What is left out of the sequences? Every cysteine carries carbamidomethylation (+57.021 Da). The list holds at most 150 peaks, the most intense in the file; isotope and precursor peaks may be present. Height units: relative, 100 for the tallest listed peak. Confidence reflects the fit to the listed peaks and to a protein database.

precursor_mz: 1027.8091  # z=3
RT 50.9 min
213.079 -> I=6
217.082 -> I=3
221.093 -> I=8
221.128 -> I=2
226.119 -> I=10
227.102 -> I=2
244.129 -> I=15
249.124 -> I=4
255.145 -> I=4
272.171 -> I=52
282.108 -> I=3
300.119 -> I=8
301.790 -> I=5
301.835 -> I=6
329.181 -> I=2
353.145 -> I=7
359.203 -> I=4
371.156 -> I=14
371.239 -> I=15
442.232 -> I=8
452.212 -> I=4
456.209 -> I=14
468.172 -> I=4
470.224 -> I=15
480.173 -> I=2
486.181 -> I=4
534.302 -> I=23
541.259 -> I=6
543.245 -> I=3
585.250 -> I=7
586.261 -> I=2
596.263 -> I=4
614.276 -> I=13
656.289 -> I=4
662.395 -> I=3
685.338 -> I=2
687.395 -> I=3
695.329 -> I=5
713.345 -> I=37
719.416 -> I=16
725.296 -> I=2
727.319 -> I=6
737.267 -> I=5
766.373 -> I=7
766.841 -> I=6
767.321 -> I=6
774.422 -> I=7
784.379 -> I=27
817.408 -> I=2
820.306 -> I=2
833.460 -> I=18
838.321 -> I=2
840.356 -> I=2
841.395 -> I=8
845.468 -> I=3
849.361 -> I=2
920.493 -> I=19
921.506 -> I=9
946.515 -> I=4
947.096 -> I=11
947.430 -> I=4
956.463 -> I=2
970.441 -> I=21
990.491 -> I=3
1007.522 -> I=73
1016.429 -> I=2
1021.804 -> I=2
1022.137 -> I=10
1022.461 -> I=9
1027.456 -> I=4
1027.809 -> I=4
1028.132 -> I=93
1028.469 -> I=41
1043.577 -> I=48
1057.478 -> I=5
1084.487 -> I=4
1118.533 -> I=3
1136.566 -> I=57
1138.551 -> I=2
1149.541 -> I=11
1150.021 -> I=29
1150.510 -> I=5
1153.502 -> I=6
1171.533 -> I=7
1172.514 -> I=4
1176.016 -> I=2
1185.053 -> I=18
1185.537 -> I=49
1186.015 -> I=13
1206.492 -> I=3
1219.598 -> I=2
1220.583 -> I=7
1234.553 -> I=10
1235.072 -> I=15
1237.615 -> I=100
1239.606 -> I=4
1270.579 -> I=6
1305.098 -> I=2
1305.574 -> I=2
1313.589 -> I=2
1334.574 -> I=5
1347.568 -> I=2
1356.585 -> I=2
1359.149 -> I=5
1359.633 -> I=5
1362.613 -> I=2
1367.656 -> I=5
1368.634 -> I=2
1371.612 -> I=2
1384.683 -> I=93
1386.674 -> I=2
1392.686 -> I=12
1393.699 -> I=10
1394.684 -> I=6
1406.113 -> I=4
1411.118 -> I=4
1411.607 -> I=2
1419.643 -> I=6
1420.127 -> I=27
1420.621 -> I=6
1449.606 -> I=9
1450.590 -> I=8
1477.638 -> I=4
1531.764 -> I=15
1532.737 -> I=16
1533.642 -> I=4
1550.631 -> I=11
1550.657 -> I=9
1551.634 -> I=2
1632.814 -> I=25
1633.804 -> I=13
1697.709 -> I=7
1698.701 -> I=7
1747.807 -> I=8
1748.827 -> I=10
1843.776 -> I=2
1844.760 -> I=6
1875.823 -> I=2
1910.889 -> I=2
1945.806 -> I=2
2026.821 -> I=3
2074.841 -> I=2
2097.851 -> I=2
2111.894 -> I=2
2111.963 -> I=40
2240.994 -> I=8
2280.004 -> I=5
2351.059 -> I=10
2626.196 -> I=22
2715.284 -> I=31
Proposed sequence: KDPDSAVAGEGGSYDTFFTESSNGKYVPR - confident
PTMs: none
Precursor error: +1.8 ppm
Explained intensity: 58%
Backbone bonds with an ion: 24 of 28
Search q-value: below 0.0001
Protein's organism: Sordaria macrospora
Residues whose order the peaks leave open: K1-D2, P3-D4, P28-R29
Peaks accounted for: 1237.615 = y11, 1384.683 = y12, 1007.522 = y9, 1136.566 = y10, 272.171 = y2, 2111.963 = y19, 713.345 = b7, 784.379 = b8, 1632.814 = y14, 534.302 = y4, 2626.196 = y25, 970.441 = b10, 920.493 = y8, 833.460 = y7, 719.416 = y6, 371.239 = y3, 470.224 = int. PDSAV, 244.129 = b2, 1531.764 = y13, 371.156 = int. PDSA, 456.209 = b4, 1633.804 = y14+i, 614.276 = b6, 1022.137 = p-NH3(3+), 226.119 = b2-H2O, 2351.059 = y22-H2O, 1449.606 = b15, 1550.657 = b16, 300.119 = int. PDS, 2240.994 = y20, 841.395 = b9, 1747.807 = y15, 766.373 = y13(2+), 1171.533 = b13, 1697.709 = b17, 1220.583 = y11-NH3, 1698.701 = b17+i, 1153.502 = b13-H2O, 767.321 = b16-NH3(2+), 541.259 = int. PDSAVA, 1419.643 = y27(2+), 1367.656 = y12-NH3, 2280.004 = y21-H2O, 1334.574 = b14, 695.329 = b7-H2O, 596.263 = b6-H2O, 1533.642 = b16-NH3, 1027.809 = p(3+), 249.124 = int. TF, 1411.118 = y27-NH3(2+), 1084.487 = b12, 255.145 = y2-NH3, 282.108 = int. PDS-H2O, 662.395 = y5, 990.491 = y9-NH3, 217.082 = int. DT, 543.245 = b5, 1176.016 = y22-H2O(2+), 586.261 = b13(2+), 1219.598 = y11-H2O, 1362.613 = y26-NH3(2+), 1347.568 = b26-NH3(2+), 1910.889 = y16, 849.361 = b17(2+), 840.356 = b17-H2O(2+), 221.128 = int. TF-CO, 1313.589 = y25(2+), 1021.804 = p-H2O(3+), 1305.098 = y25-NH3(2+), 227.102 = b2-NH3, 329.181 = int. SAVA

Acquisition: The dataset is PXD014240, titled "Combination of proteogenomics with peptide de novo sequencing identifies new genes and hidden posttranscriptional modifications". Sampled organism(s): Sordaria macrospora. Sample details: strain: R19027 (wild type); genotype: wild type; genome: PRJNA391581; material: mycelium; time: 7 days; medium: BMM liquid medium; method: trypsin digestion, pH 8. The peptides result from digestion with trypsin.